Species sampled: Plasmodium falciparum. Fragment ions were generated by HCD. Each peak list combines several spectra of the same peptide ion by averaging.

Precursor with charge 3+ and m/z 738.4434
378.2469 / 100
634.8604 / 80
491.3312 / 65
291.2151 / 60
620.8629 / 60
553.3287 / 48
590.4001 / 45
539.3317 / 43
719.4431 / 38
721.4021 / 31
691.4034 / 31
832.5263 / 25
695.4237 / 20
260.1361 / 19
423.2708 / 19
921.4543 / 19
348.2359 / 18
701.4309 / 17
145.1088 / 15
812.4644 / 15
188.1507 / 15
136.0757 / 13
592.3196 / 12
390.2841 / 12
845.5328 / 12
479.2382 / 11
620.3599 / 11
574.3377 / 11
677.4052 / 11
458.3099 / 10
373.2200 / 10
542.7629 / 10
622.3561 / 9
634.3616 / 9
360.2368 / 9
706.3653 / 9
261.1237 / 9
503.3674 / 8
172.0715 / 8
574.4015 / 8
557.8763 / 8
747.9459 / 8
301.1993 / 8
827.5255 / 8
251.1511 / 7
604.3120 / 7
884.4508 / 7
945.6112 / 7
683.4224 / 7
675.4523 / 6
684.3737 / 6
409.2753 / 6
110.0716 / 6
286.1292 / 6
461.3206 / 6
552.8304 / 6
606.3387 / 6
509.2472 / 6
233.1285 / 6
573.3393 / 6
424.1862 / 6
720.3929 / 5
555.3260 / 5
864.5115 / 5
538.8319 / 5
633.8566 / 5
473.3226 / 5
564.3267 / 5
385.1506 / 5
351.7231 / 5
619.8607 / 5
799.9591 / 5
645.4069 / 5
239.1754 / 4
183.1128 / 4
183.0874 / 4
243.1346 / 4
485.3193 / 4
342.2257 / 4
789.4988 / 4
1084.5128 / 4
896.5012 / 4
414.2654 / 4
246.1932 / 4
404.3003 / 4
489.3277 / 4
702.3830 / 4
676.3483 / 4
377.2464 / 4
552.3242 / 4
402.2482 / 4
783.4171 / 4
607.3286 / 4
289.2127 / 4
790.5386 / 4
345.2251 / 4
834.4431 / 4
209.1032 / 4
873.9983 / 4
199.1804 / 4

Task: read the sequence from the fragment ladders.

Precursor m/z 738.4434 at 3+ works out to 2212.308 Da neutral mass.

The y series is read from the C-terminus and starts from water plus a proton (19.018):
y1 291.2151: +272.1973 = K(+144.10)
y2 378.2469: +87.0318 = S
y3 491.3312: +113.0843 = L/I
y4 590.4001: +99.0689 = V
y5 719.4431: +129.0430 = E
y6 832.5263: +113.0832 = L/I
y7 945.6112: +113.0849 = L/I
Delta mass, final y ion to intact peptide (MH+): 1267.70 = a gap (residues unknown)

Stepping through the b ions from the N-terminus, beginning from a proton (1.007):
b1 260.1361: +259.1288 = D with the terminal +144.10
b2 373.2200: +113.0839 = L/I
b4 573.3393: +200.1193 = a gap consistent with L/I + S, or T + V
b5 845.5328: +272.1935 = K(+144.10)

Joining the ladders at b 845.5328 and y 945.6112: 423.18 = a gap (residues unknown)

Partial sequence: [iTRAQ4plex]-DL[gap 200.1193]K[iTRAQ4plex][gap 423.18]LLEVLSK[iTRAQ4plex]. Read L as L or I.

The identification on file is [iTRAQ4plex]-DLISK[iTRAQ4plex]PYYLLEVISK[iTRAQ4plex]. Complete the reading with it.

The gap of 200.1193 is IS, calculated 200.116.
The gap of 423.18 is PYY, calculated 423.179.
Calculated mass 2212.308 Da; observed 2212.308 Da.

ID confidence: 99%
Fragment annotation: {"imm(Y)": 136.0757, "whole tag": 145.1088, "internal-PY-CO": 233.1285, "internal-LE": 243.1346, "b1": 260.1361, "internal-PY": 261.1237, "y1": 291.2151, "a2": 345.2251, "y2-H2O": 360.2368, "b2": 373.2200, "y2": 378.2469, "b5-H2O^2": 414.2654, "b5^2": 423.2708, "internal-PYY": 424.1862, "a3": 458.3099, "y3-H2O": 473.3226, "y3": 491.3312, "b7^2": 553.3287, "b4-H2O": 555.3260, "b4": 573.3393, "y4": 590.4001, "internal-SK[iTRAQ4plex]PY": 620.3599, "b8^2": 634.8604, "b9^2": 691.4034, "y5-H2O": 701.4309, "y5": 719.4431, "b10^2": 747.9459, "b11^2": 812.4644, "b5-H2O": 827.5255, "y6": 832.5263, "b5": 845.5328, "y12^2": 864.5115, "y7": 945.6112}